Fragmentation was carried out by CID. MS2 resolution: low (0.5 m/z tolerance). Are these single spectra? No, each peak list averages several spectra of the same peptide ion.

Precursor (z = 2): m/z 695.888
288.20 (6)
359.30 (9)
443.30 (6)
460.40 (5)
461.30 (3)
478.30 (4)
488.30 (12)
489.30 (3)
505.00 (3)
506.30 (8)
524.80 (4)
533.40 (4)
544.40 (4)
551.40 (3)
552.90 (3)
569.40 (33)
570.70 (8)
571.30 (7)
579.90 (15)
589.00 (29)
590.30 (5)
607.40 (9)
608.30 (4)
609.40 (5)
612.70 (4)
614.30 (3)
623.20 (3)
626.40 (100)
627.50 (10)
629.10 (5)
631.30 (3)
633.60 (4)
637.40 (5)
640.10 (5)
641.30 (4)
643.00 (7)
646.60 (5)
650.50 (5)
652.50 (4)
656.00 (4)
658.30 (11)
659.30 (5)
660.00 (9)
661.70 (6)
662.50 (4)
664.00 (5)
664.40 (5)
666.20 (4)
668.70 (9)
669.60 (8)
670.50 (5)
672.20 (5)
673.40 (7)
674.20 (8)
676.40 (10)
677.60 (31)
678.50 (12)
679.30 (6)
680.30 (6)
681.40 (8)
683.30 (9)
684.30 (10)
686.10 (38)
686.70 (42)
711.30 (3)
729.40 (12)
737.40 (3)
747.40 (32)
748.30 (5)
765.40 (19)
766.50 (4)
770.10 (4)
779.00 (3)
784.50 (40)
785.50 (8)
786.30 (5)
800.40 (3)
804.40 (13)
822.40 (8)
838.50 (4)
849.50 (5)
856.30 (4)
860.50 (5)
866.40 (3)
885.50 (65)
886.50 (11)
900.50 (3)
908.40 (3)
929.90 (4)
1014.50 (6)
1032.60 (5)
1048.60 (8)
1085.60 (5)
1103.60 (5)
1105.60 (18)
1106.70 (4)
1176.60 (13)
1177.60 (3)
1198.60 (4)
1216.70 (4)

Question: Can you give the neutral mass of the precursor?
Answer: M = (m/z − 1.00728) × 2 = 1389.761 Da.

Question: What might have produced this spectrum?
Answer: TLAGYTSAGPIALR
Chance of being right: 99%

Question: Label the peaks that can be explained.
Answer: 626.40 = y6, 885.50 = y9, 686.70 = p-H2O(2+), 784.50 = y8, 569.40 = y5, 747.40 = b8-H2O, 589.00 = y12(2+), 765.40 = b8, 1105.60 = y11, 579.90 = y12-H2O(2+), 804.40 = b9-H2O, 1176.60 = y12, 488.30 = b5-H2O, 886.50 = y9 isotope, 676.40 = b7-H2O, 627.50 = y6 isotope, 359.30 = y3, 607.40 = b6, 506.30 = b5, 1048.60 = y10, 785.50 = y8 isotope, 822.40 = b9, 288.20 = y2, 1014.50 = b11-H2O, 1032.60 = b11, 1103.60 = b12, 609.40 = y6-NH3, 748.30 = b8-H2O isotope, 1085.60 = b12-H2O, 1106.70 = y11 isotope, 1216.70 = b13, 1198.60 = b13-H2O, 478.30 = a5, 551.40 = y5-H2O, 489.30 = b5-H2O isotope, 1177.60 = y12 isotope, 737.40 = a8

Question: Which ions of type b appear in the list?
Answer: b5, b6, b8, b9, b11, b12 and b13.